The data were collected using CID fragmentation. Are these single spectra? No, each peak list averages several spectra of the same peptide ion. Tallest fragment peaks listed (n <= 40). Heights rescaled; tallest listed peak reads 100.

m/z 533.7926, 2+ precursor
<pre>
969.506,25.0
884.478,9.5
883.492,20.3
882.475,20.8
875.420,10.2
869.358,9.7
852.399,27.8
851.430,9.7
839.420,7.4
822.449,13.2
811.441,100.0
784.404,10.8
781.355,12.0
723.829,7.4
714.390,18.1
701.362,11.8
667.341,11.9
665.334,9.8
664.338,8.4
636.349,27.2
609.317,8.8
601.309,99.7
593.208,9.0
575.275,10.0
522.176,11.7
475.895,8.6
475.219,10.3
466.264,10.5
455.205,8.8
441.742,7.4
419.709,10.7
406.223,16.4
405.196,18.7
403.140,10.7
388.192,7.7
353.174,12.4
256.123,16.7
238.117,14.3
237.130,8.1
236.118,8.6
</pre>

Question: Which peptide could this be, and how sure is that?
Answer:
#1 PSAPLPVEEK 0.99

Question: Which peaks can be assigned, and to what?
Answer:
y3	405.196
y5	601.309
y6	714.390
y7	811.441
y7(2+)	406.223
y8	882.475
y8(2+)	441.742
y9	969.506
b3	256.123
b4	353.174
b5	466.264
b3-H2O	238.117
internal PVEE	455.205
internal PLPVEE	665.334
y8 M+1	883.492

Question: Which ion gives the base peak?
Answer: m/z 811.441 is identified as y7, representing the last 7 residues (PLPVEEK), charge 1+.

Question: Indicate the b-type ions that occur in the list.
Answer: b3, b4 and b5.

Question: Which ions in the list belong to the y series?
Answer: y3, y5, y6, y7, y8 and y9.